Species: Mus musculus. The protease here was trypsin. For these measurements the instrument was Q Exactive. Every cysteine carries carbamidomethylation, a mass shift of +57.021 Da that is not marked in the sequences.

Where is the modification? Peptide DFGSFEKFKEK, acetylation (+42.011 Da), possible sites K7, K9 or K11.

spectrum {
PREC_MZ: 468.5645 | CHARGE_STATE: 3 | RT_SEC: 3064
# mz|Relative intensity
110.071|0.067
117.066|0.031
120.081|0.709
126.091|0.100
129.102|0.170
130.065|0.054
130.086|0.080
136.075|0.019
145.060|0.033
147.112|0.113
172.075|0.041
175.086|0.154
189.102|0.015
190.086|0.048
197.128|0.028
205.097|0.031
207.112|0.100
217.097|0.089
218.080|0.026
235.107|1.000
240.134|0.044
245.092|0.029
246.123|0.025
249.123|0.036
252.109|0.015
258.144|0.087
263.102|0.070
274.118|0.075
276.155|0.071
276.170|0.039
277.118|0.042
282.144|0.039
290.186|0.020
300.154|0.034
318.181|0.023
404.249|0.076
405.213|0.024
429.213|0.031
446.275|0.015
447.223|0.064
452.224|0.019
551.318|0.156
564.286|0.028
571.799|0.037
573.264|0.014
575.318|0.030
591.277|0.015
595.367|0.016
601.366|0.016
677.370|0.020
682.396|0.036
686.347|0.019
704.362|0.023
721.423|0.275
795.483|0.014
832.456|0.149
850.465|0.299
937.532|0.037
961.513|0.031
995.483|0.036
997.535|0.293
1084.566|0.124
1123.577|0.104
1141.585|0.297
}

Site: K7. Peptide: DFGSFEK(ac)FKEK. Putting the modification on K7 matches y3 at 404.249 and y4 at 551.318; putting it on K9 does not. Fits K7, not K11: y1 at 147.112, y3 at 404.249 and y4 at 551.318.

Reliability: very high, 99%
Fragment annotation: 117.066 = internal GS-CO, 120.081 = imm. F, 126.091 = imm. K(ac)-NH3, 129.102 = y1-H2O, 130.086 = y1-NH3, 145.060 = internal GS, 147.112 = y1, 205.097 = internal FG, 235.107 = a2, 245.092 = b2-H2O, 249.123 = internal FE-CO, 258.144 = y2-H2O, 263.102 = b2, 276.155 = y2, 276.170 = internal FK, 277.118 = internal FE, 282.144 = internal EK(ac)-H2O, 290.186 = internal K(ac)F-CO, 300.154 = internal EK(ac), 318.181 = internal K(ac)F, 404.249 = y3, 405.213 = internal FKE, 429.213 = internal FEK(ac)-H2O, 446.275 = internal K(ac)FK, 447.223 = internal FEK(ac), 551.318 = y4, 575.318 = internal EK(ac)FK, 721.423 = y5, 832.456 = y6-H2O, 850.465 = y6, 997.535 = y7, 1084.566 = y8, 1123.577 = y9-H2O, 1141.585 = y9